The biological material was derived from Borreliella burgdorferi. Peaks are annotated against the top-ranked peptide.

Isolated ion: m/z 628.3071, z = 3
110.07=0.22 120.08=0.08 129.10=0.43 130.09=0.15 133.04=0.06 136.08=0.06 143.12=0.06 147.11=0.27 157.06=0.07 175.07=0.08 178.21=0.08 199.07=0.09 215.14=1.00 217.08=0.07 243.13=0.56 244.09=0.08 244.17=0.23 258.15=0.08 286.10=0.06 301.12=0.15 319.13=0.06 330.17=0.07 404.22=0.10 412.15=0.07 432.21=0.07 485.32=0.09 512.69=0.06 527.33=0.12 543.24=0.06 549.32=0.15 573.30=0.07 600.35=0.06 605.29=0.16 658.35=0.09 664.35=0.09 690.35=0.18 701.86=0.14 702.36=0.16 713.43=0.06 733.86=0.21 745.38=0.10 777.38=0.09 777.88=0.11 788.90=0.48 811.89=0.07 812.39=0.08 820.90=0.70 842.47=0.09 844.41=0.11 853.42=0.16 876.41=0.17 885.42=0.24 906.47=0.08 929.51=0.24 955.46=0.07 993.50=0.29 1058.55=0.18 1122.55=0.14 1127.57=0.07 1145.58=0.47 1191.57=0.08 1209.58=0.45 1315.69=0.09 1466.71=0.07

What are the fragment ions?
129.10 (y1-H2O) | 130.09 (y1-NH3) | 147.11 (y1) | 157.06 (int. SS-H2O) | 175.07 (int. SS) | 199.07 (int. ES-H2O) | 215.14 (a2) | 217.08 (int. ES) | 243.13 (b2) | 258.15 (int. SGL) | 319.13 (int. SSSG) | 330.17 (b3) | 485.32 (y4-CH4SO) | 543.24 (b6-H2O) | 549.32 (y4) | 573.30 (y10-CH4SO++) | 600.35 (y5-CH4SO) | 605.29 (y10++) | 658.35 (y12-CH4SO++) | 664.35 (y5) | 690.35 (y12++) | 701.86 (y13-CH4SO++) | 702.36 (y13-CH4SO++ isotope) | 713.43 (y6-CH4SO) | 733.86 (y13++) | 745.38 (y14-CH4SO++) | 777.38 (y14++) | 777.88 (y14++ isotope) | 788.90 (y15-CH4SO++) | 811.89 (y15-H2O++) | 812.39 (y15-NH3++) | 820.90 (y15++) | 842.47 (y7-CH4SO) | 853.42 (y16-CH4SO++) | 876.41 (y16-H2O++) | 885.42 (y16++) | 906.47 (y7) | 929.51 (y8-CH4SO) | 993.50 (y8) | 1058.55 (y9-CH4SO) | 1122.55 (y9) | 1145.58 (y10-CH4SO) | 1191.57 (y10-H2O) | 1209.58 (y10) | 1315.69 (y12-CH4SO) | 1466.71 (y13)

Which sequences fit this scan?
IESSSGLSESEIDRM(ox)VK
Match confidence: almost certain